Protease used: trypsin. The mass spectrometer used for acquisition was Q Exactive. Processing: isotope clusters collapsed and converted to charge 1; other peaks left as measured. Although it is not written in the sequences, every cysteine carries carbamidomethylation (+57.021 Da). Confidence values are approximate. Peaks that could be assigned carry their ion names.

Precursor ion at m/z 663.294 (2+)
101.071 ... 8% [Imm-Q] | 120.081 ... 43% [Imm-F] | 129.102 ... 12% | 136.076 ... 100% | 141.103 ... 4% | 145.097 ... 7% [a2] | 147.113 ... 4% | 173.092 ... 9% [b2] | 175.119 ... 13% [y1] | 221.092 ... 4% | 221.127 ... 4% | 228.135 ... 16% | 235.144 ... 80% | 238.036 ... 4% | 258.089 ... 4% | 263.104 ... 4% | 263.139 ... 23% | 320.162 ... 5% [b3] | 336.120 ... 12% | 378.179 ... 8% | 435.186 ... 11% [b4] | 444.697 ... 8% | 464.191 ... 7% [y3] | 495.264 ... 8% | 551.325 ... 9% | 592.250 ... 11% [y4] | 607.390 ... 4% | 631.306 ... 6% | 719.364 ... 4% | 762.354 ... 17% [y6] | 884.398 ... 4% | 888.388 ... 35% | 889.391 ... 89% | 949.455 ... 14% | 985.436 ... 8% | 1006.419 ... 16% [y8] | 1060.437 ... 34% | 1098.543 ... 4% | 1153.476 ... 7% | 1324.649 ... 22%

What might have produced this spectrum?
ATFDEGLQECR
Assignment confidence: high, 99%

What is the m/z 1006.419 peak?
m/z 1006.419 is due to y8, that is, the last 8 residues (DEGLQECR), charge 1+.